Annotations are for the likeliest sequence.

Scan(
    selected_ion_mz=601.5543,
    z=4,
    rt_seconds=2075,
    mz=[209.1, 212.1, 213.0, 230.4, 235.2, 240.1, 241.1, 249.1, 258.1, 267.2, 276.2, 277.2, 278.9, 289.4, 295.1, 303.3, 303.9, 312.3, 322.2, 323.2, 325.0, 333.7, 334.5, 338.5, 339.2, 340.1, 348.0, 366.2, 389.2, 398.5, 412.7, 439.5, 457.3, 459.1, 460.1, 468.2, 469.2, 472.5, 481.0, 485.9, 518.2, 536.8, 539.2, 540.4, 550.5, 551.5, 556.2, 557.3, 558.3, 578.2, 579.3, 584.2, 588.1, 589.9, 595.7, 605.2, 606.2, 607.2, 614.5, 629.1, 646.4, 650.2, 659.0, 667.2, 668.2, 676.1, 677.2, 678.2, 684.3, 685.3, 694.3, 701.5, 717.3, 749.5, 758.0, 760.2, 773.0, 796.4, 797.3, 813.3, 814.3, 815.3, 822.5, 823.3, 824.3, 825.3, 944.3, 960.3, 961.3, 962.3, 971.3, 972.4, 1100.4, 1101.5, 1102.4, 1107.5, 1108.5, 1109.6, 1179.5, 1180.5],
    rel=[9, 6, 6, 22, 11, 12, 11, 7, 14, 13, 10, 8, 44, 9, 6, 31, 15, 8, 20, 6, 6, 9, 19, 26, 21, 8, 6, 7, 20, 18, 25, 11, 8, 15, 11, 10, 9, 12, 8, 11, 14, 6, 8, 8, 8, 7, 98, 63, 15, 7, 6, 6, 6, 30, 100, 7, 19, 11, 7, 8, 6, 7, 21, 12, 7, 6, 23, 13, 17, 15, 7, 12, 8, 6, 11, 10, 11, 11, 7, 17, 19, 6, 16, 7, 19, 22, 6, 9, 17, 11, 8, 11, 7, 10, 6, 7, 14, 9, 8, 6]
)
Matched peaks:
- y3, 389.2
- y13^2 or b15^2, 822.5
- y4, 518.2
- b13^2, 701.5
- y12^2 or b14^2, 758.0
- b8 or y6, 760.2
- y2, 276.2
- b5, 457.3
- b6, 588.1
- y5, 646.4
Possible peptides: {"KAAGEMTAEQLRDIENQEITR": "98%"}
Precursor mass error: +0.9 ppm
Share of listed intensity explained: 8%
Cleavages seen: 7 of 20
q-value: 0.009
Measured neutral mass: 2402.188 Da
Order not fixed by the main ion series: K1-E5, T7-D13, I14-N16, T20-R21

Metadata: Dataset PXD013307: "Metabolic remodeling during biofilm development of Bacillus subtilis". The sample comes from Bacillus subtilis subsp. subtilis NCIB 3610 = ATCC 6051 = DSM 10. Sample details: strain: NCIB 3610; material: pellicle biofilm cells; time: 28 h. Digestion of the proteins employed trypsin. The peptide ions were fragmented by HCD. Low-resolution MS/MS; allow 0.5 m/z on fragment masses.